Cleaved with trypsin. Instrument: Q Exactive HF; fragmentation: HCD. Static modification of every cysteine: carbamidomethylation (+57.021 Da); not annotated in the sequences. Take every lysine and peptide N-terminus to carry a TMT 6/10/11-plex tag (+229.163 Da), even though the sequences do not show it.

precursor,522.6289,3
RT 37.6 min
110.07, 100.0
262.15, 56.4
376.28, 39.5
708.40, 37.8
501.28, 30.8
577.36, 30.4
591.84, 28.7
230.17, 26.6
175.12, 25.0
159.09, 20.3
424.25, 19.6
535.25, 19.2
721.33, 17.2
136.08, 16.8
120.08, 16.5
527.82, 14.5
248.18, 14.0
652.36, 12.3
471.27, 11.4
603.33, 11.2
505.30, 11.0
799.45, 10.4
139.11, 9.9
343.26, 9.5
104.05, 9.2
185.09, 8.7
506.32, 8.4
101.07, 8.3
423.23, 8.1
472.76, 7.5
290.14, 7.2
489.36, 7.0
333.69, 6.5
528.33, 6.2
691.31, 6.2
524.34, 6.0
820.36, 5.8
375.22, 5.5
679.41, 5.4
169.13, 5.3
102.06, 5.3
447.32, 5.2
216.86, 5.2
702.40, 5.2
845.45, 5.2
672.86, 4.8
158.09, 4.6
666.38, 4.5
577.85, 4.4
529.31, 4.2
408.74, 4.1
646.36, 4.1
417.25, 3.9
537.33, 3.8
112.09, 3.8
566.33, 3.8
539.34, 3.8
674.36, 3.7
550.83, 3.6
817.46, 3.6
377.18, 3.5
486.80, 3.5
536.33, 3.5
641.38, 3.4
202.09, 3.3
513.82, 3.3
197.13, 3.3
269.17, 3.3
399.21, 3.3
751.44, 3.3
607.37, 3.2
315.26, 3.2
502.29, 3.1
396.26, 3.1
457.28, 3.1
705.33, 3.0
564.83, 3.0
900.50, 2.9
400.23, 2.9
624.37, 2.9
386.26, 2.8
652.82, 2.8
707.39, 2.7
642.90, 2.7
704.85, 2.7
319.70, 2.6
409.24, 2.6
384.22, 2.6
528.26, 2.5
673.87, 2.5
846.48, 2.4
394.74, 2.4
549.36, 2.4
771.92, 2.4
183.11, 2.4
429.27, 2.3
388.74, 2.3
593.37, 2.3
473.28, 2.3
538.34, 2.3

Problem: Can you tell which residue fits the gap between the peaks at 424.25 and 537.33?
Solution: Here the gap is 113.08, a match for leucine or isoleucine (L/I) with its residue mass of 113.08.

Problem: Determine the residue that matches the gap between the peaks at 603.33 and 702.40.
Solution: The spacing comes out at 99.07. That corresponds to valine (V), residue mass 99.07.

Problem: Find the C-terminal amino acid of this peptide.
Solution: R (arginine).

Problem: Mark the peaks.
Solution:
- 175.12: y1
- 417.25: y3
- 603.33: y4
- 702.40: y5
- 799.45: y6
- 400.23: y6²⁺
- 900.50: y7
- 424.25: b2
- 537.33: b3
- 269.17: b3²⁺
- 666.38: b4
- 333.69: b4²⁺
- 384.22: b5²⁺
- 158.09: y1-NH3
- 375.22: b5-H2O²⁺
- 846.48: b6-H2O
- 473.28: b7-H2O²⁺
- 396.26: a2
- 102.06: imm(E)
- 110.07: imm(H)
- 112.09: imm(R-NH3)
- 159.09: imm(W)
- 230.17: whole tag

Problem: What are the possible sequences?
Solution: GHLETPVWIER
Match confidence: 0.99

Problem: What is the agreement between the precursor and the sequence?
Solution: Error in ppm: +5.4 (calculated m/z 522.6261).